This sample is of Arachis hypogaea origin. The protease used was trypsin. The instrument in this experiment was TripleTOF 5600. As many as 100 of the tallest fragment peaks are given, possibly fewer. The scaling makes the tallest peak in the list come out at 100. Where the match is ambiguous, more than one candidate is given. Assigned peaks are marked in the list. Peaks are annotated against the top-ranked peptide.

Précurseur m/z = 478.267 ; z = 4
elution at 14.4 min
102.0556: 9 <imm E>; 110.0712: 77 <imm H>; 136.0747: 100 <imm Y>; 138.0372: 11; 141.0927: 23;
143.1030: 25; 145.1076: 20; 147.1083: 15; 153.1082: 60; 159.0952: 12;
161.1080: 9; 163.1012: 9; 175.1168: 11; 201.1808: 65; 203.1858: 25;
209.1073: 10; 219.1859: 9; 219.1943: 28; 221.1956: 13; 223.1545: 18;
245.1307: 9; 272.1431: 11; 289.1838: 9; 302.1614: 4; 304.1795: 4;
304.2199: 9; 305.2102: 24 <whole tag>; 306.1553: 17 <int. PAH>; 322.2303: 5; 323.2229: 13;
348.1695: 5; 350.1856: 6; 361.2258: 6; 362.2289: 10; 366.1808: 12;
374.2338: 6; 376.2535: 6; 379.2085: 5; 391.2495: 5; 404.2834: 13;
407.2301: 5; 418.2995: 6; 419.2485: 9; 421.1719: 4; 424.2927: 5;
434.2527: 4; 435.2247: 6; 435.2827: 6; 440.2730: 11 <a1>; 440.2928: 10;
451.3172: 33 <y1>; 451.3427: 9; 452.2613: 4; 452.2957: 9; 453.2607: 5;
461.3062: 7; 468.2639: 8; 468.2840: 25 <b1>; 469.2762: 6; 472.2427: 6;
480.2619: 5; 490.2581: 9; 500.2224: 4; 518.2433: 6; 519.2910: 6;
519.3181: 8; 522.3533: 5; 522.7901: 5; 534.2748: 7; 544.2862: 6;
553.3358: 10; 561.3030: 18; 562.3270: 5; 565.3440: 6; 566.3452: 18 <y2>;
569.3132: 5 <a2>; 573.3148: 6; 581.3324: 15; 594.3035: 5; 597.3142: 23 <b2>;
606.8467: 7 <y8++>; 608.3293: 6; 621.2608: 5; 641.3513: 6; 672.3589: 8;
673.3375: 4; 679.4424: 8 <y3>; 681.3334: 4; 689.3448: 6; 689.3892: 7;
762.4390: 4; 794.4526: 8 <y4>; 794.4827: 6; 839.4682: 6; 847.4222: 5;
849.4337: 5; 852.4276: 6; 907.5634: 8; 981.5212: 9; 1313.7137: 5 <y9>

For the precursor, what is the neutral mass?
1909.039 Da, which is the difference m/z − 1.00728 multiplied by 4.

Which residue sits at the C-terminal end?
The residue is lysine (K).

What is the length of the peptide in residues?
11 residues in total.

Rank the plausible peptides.
(itraq8)-YETPAHIDIDK(itraq8)
Chance of being right: 99%

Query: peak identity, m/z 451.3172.
The peak at m/z 451.3172 belongs to y1, i.e. the last residue (K), charge 1+.

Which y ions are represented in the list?
y1, y2, y3, y4, y8 and y9.